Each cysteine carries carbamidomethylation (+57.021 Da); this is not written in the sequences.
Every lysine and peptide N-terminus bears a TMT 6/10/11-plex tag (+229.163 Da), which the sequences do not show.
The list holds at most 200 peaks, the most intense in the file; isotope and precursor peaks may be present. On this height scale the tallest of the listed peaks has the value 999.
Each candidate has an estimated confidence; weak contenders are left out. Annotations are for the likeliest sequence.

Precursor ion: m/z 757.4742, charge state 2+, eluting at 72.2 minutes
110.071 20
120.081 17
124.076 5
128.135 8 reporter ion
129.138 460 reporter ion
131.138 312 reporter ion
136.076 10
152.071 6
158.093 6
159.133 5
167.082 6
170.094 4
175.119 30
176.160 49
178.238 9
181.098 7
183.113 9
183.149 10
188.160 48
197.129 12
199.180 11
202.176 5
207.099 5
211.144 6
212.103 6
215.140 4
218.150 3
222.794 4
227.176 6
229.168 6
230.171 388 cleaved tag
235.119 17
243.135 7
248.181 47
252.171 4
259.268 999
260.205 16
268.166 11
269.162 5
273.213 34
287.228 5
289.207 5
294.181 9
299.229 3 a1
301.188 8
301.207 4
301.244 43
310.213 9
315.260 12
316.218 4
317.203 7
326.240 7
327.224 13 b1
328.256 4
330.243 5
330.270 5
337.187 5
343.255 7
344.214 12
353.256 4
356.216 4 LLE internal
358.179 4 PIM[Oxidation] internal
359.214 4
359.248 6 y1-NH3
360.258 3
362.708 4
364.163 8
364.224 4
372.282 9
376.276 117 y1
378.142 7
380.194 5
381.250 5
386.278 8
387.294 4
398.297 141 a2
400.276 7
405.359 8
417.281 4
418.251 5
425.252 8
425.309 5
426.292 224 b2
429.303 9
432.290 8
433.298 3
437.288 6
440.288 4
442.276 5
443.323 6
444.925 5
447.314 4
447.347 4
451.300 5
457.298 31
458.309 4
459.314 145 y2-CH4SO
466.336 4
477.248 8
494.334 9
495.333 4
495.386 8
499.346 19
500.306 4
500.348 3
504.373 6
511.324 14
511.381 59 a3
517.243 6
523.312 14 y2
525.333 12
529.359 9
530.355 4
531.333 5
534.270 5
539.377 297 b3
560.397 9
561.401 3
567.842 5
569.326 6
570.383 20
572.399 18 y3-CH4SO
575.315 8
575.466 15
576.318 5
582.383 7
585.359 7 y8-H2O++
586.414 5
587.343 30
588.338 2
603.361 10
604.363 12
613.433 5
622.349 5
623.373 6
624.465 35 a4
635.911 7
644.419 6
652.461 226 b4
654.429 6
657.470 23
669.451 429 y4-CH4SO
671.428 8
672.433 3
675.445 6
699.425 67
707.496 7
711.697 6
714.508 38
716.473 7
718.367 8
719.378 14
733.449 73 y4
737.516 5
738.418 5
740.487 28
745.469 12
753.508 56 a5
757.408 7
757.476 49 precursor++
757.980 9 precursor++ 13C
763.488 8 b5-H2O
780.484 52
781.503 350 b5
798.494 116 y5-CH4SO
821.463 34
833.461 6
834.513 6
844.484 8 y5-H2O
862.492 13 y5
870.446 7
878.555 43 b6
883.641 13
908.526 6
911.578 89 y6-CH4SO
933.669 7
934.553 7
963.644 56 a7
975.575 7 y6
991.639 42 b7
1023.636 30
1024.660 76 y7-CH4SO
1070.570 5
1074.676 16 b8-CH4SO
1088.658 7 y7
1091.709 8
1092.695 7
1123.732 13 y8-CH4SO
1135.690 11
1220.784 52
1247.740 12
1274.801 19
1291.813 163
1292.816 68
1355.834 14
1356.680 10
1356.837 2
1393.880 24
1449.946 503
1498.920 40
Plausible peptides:
1. PVLLEPIM[Oxidation]K, very strong, 99%
PTMs: oxidation on M8; Monoisotopic mass: 1512.9355 Da; Precursor error: -1.1 ppm; Share of listed intensity explained: 53%; Backbone bonds with an ion: 8 of 8; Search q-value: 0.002; Organism: Bacillus subtilis; Neutral mass: 1512.934 Da; Specificity: one end was not made by the enzyme

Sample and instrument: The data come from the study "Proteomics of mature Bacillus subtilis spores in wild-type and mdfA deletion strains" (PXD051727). The sample material stems from Bacillus subtilis PY79. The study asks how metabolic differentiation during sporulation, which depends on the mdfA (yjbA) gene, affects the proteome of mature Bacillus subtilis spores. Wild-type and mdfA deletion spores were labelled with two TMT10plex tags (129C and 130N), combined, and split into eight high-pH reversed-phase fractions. Sample conditions: strain: PY79; material: mature spores; extract: high pH reversed-phase peptide fraction; fraction: 6. Enzymatic digestion was performed using trypsin. Data were collected on Orbitrap Fusion.